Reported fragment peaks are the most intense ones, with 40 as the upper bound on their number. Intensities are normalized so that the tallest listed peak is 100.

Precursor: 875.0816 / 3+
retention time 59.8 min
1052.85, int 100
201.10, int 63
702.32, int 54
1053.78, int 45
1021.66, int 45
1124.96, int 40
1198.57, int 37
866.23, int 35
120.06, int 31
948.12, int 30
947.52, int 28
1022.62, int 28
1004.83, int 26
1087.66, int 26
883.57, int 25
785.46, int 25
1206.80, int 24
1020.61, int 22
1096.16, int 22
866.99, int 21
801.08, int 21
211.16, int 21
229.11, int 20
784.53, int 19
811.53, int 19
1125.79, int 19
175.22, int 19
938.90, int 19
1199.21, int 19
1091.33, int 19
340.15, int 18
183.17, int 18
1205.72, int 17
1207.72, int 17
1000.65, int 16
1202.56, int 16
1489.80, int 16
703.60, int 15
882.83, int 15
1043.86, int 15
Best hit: EVFGSPLEFQSAEDSTDSSGLHKR
Match confidence: firm, 99%
Formula: C112H171N31O42
Calculated mass: 2622.2198 Da
Error: +1.2 ppm
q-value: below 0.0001
Protein match: Uncharacterized protein (TGME49_236160, S8GE16)
Position in protein: 312-335
Species: Toxoplasma gondii
Interpreted peaks: {"F immonium": 120.06, "y(1)": 175.22, "a(2)": 201.10, "b(2)-18": 211.16, "b(2)": 229.11, "y(7)": 784.53, "y(16)^2": 882.83, "y(17)^2": 947.52, "y(9)": 1000.65, "y(19)^2": 1052.85, "y(10)": 1087.66, "y(20)^2": 1096.16, "y(21)^2": 1124.96, "y(11)": 1202.56, "y(14)": 1489.80}

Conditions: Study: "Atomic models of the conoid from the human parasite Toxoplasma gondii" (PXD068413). The sample was prepared from Toxoplasma gondii. The peptides come from proteins digested with trypsin. The instrument was Orbitrap Eclipse. Fragment tolerance: 0.5 m/z.